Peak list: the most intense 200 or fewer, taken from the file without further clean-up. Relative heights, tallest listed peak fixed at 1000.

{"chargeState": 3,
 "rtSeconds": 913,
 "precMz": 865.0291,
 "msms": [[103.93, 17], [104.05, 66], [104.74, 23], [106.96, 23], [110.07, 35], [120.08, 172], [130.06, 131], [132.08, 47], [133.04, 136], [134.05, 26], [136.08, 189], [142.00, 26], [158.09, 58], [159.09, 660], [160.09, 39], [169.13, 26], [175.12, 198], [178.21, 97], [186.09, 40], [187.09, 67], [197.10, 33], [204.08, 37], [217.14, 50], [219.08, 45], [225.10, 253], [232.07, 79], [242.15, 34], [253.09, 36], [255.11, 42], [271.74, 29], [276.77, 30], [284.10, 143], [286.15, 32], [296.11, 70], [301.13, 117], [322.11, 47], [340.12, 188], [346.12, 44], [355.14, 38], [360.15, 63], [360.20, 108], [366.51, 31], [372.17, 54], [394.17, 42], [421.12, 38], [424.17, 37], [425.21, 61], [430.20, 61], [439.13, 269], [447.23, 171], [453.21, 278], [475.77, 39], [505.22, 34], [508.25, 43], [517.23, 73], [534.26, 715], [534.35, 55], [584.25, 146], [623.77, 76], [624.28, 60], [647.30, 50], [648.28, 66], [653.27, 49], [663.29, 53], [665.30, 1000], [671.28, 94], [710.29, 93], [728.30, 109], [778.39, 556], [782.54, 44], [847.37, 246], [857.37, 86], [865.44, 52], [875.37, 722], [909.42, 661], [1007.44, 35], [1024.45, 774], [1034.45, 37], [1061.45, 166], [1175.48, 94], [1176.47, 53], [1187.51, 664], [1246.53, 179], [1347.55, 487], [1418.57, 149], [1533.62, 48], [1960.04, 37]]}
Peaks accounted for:
ion	m/z
y1 +R	175.12
y3 +GQ	360.20
y4 +S	447.23
y5 +S	534.26
y6 +M	665.30
y7 +L	778.39
y8 +M	909.42
y9 +D	1024.45
y10 +Y	1187.51
y11 +C[Carbamidomethyl]	1347.55
y12 +A	1418.57
b2 +SH	225.10
b3 +D	340.12
b4 +L	453.21
b5 +M	584.25
b6 +S	671.28
b7 +G	728.30
b8 +F	875.37
b9 +W	1061.45
b10 +N	1175.48
b11 +A	1246.53
b11²⁺	623.77
y1-NH3	158.09
y2-NH3	286.15
y4-NH3	430.20
y5-NH3	517.23
y6-H2O	647.30
y6-NH3	648.28
b3-H2O	322.11
b6-H2O	653.27
b7-H2O	710.29
b8-H2O	857.37
a2	197.10
a4	425.21
a8	847.37
internal-NA	186.09
internal-AC[Carbamidomethyl]-CO	204.08
internal-MS	219.08
internal-AC[Carbamidomethyl]	232.07
internal-HD	253.09
internal-WN	301.13
internal-NAC[Carbamidomethyl]	346.12
internal-WNA	372.17
internal-C[Carbamidomethyl]YD	439.13
internal-GFWN	505.22
imm(M)	104.05
imm(H)	110.07
imm(F)	120.08
imm(C(cam))	133.04
imm(Y)	136.08
imm(W)	159.09
imm(C(cam)) 13C	134.05
imm(W) 13C	160.09
Suggested sequence: SHDLMSGFWNAC[Carbamidomethyl]YDMLMSSGQR
Confidence in the match: near certain, 99%
Alternative assignments: n/a
Mods: carbamidomethylation on C12
Share of listed intensity explained: 87%
Bond coverage: 19 of 21
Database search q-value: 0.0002
Measured neutral mass: 2592.065 Da
Residues the ladder does not order: S1-H2, G20-Q21

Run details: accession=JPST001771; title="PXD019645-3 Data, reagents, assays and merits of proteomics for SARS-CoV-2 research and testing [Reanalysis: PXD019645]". Sample details: material: cells. Protease used: trypsin. Run on Orbitrap Fusion Lumos.